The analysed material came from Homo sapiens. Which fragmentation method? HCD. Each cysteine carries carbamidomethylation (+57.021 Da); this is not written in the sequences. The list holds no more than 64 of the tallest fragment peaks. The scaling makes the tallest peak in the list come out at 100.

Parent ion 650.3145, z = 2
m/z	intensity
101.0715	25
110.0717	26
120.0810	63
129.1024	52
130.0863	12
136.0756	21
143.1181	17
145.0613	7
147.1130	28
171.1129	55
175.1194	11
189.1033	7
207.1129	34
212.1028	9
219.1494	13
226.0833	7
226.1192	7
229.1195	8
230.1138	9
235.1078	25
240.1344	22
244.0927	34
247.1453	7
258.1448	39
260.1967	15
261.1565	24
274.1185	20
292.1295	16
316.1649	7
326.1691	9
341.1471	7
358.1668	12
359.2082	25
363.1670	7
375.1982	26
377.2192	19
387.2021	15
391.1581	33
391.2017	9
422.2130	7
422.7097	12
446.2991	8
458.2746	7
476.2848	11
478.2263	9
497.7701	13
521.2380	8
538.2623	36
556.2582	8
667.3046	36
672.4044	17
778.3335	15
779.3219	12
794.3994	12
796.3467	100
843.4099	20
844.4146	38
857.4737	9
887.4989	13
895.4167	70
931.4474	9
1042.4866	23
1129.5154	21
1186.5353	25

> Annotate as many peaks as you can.
* 796.35 = y6
* 895.42 = y7
* 120.08 = Imm-F
* 171.11 = b2
* 129.10 = y1-H2O
* 258.14 = b3
* 667.30 = y5
* 538.26 = y4
* 207.11 = internal SF-CO
* 147.11 = y1
* 375.20 = y3
* 235.11 = internal SF
* 1186.54 = y10
* 261.16 = y2
* 1042.49 = y8
* 240.13 = b3-H2O
* 136.08 = Imm-Y
* 1129.52 = y9
* 274.12 = internal GSF-H2O
* 143.12 = a2
* 292.13 = internal GSF
* 387.20 = b4-H2O
* 778.33 = y6-H2O
* 219.15 = internal FV-CO
* 779.32 = y6-NH3
* 130.09 = y1-NH3
* 229.12 = internal VE
* 556.26 = y9-H2O++
* 521.24 = y4-NH3
* 145.06 = internal GS
* 247.15 = internal FV

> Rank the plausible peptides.
LGSFVEEYNNK
Match confidence: confident
Close rivals: -

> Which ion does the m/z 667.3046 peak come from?
m/z 667.3046 is y5: the last 5 residues (EYNNK), charge 1+.

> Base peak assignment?
Ion y6 is the peak at m/z 796.3467: the last 6 residues (EEYNNK), charge 1+.